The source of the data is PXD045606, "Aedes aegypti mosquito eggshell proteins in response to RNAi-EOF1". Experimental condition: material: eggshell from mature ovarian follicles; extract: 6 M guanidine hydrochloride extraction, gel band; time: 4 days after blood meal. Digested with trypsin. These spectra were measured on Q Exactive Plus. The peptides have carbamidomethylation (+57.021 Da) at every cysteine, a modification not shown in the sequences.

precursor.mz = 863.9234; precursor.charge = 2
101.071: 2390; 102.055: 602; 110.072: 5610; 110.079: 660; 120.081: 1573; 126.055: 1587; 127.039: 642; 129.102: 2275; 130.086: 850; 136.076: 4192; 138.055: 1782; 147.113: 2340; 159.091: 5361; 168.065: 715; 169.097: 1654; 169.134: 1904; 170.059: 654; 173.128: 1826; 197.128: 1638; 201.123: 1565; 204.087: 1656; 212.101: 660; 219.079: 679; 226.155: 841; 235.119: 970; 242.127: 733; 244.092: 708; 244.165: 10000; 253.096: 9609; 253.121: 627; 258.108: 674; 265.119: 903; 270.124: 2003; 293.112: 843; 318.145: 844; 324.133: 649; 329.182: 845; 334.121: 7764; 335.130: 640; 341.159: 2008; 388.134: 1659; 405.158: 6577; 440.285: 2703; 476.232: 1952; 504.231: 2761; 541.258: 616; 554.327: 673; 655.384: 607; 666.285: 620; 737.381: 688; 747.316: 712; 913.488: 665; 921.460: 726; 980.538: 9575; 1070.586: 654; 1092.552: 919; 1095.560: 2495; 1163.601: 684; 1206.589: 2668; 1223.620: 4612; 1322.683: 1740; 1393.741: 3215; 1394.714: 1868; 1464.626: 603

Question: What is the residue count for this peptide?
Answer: 15 residues long.

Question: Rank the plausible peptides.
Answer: WM(+15.99)AVQDPEVTNPVPK (99%)

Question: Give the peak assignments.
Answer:
mz,ion
101.071,Imm-Q
102.055,Imm-E
129.102,y1-18
130.086,y1-17
147.113,y1
159.091,Imm-W
169.134,internal PV-28
173.128,internal VT-28
197.128,internal PV
201.123,internal VT
212.101,internal NP
219.079,internal M(+15.99)A
226.155,y2-18
244.092,internal QD
244.165,y2
270.124,b2-64
318.145,internal M(+15.99)AV
334.121,b2
341.159,b3-64
405.158,b3
440.285,y4
476.232,a4
504.231,b4
541.258,internal PEVTN
554.327,y5
655.384,y6
747.316,b6
980.538,y9
1095.560,y10
1206.589,y11-17
1223.620,y11
1322.683,y12
1393.741,y13

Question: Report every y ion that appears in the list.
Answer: y1, y2, y4, y5, y6, y9, y10, y11, y12 and y13.

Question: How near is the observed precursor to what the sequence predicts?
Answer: m/z calculated: 863.9271. Resulting error: -4.3 ppm.

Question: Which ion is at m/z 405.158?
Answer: Ion b3 is the peak at m/z 405.158: the first 3 residues (WMA), charge 1+.